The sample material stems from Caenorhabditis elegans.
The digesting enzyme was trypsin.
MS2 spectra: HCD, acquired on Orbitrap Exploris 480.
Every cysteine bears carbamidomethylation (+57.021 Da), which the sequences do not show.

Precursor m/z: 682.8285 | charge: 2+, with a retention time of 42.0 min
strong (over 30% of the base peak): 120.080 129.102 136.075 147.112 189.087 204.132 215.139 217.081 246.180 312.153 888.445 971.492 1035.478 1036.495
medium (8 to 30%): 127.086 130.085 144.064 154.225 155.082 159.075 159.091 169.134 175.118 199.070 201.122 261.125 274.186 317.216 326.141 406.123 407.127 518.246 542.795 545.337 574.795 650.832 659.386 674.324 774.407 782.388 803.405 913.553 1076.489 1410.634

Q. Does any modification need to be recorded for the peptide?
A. Yes. The peptide carries the following: oxidation on M4.

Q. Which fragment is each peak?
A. [(147.112, "y1 +K"), (246.180, "y2 +V"), (545.337, "y4 +WL"), (659.386, "y5 +N"), (774.407, "y6 +D"), (888.445, "y7 +N"), (1035.478, "y8 +M[Oxidation]"), (518.246, "y8++"), (574.795, "y9++ +L"), (217.081, "b2 +DT"), (129.102, "y1-H2O"), (130.085, "y1-NH3"), (971.492, "y8-CH4SO"), (199.070, "b2-H2O"), (312.153, "b3-H2O"), (189.087, "a2"), (674.324, "p-NH3++"), (215.139, "internal TL"), (261.125, "internal LM[Oxidation]"), (159.091, "imm. W")]

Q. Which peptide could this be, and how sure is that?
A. DTLM[Oxidation]NDNWLVK
Certainty: 99%
Not ruled out: none

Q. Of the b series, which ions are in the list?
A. b2.